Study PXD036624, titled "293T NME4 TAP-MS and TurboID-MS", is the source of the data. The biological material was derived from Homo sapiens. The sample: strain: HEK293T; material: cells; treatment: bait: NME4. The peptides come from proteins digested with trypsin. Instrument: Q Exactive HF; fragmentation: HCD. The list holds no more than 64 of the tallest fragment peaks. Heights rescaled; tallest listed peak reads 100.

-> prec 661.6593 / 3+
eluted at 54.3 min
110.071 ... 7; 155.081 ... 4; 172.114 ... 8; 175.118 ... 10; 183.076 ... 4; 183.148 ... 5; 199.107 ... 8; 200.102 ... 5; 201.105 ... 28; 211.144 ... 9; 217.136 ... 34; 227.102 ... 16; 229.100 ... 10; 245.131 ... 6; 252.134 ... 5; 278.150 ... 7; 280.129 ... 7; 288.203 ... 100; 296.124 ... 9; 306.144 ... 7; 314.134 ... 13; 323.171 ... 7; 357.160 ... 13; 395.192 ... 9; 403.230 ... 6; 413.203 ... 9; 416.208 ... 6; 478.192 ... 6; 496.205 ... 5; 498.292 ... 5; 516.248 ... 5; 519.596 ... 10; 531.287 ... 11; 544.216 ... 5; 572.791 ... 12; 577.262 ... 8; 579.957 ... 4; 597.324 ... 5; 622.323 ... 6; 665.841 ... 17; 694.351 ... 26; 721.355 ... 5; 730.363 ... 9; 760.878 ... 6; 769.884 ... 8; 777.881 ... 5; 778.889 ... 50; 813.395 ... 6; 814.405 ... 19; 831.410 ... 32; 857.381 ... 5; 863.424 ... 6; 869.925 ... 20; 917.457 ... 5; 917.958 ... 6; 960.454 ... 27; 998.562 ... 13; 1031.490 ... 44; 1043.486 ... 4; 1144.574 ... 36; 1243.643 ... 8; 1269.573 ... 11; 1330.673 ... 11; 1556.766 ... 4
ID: MLQ[Ammonia-loss]APESVLAEHYQDLR
Assignment confidence: probable
PTMs: ammonia loss on Q3
Elemental formula: C87H135N23O28S
Share of listed intensity explained: 75%
Cleavages seen: 15 of 16
What each peak is:
288.203 → y2
778.889 → y13^2
1031.490 → y8
1144.574 → y9
217.136 → a2
831.410 → y6
960.454 → y7
694.351 → y5
869.925 → y15^2
814.405 → y14^2
665.841 → y11^2
227.102 → int PE
314.134 → int PES
572.791 → y9^2
531.287 → y4
1330.673 → y11
175.118 → y1
413.203 → int PESV
730.363 → y12^2
296.124 → int PES-18
199.107 → int PE-28
769.884 → y13-18^2
1243.643 → y10
110.071 → H immonium
280.129 → int Q[Ammonia-loss]AP
245.131 → b2
917.958 → y16-17^2
403.230 → y3
622.323 → y10^2
813.395 → y6-18
416.208 → y6^2
597.324 → int PESVLA
917.457 → y16-18^2
544.216 → int HYQD
721.355 → y12-18^2
516.248 → y8^2
1556.766 → y13
183.076 → int Q[Ammonia-loss]A
155.081 → int Q[Ammonia-loss]A-28